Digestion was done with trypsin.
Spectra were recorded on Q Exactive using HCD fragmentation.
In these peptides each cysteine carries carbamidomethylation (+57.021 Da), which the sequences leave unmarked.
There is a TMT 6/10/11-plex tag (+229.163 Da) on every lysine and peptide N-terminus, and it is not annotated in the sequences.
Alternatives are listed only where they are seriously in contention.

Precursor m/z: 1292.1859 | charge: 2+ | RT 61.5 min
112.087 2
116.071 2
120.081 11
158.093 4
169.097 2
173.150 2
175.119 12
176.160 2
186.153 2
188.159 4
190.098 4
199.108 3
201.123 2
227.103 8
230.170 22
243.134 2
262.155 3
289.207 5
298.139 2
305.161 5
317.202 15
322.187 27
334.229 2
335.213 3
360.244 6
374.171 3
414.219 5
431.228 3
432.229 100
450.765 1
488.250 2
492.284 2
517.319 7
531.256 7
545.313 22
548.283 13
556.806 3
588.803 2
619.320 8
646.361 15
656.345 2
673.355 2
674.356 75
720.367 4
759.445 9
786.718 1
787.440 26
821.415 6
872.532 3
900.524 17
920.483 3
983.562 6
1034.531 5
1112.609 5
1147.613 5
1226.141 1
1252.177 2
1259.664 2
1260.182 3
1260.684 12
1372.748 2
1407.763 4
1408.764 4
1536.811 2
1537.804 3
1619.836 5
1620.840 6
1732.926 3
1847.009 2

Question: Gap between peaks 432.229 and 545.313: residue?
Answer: The spacing of 113.084 matches leucine or isoleucine (L/I), whose residue mass is 113.084.

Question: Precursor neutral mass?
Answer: Multiplying (m/z − 1.00728) by 2 gives a neutral mass of 2582.357 Da.

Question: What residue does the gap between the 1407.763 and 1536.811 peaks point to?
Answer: Peak-to-peak difference 129.048; matches glutamate (E), residue mass 129.043.

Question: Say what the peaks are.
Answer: 112.087 -> imm(R-NH3), 120.081 -> imm(F), 158.093 -> y1-NH3, 169.097 -> int(AP), 175.119 -> y1, 199.108 -> int(PE-CO), 201.123 -> int(VT), 227.103 -> int(PE), 230.170 -> whole tag, 243.134 -> int(IE), 289.207 -> a1, 298.139 -> int(APE), 305.161 -> y2-NH3, 317.202 -> b1, 322.187 -> y2, 374.171 -> int(PEF), 414.219 -> b2-H2O, 432.229 -> b2, 517.319 -> a3, 531.256 -> y4-NH3, 545.313 -> b3, 548.283 -> y4, 619.320 -> y5, 646.361 -> a4, 656.345 -> b4-H2O, 674.356 -> b4, 720.367 -> y6, 759.445 -> a5, 787.440 -> b5, 821.415 -> y7, 872.532 -> a6, 900.524 -> b6, 920.483 -> y8, 983.562 -> b7-CH4SO, 1034.531 -> y9, 1112.609 -> b8-CH4SO, 1147.613 -> y10, 1259.664 -> b9-CH4SO, 1260.182 -> precursor-CH4SO++, 1260.684 -> y11, 1372.748 -> b10-CH4SO, 1407.763 -> y12, 1408.764 -> y12 iso1, 1536.811 -> y13, 1537.804 -> y13 iso1, 1619.836 -> y14-CH4SO, 1620.840 -> y14-CH4SO iso1, 1732.926 -> y15-CH4SO

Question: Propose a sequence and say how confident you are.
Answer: SDIEILM[Oxidation]EFLLNVTTAPEFR (0.99)

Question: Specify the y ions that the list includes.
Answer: y1, y2, y4, y5, y6, y7, y8, y9, y10, y11, y12 and y13.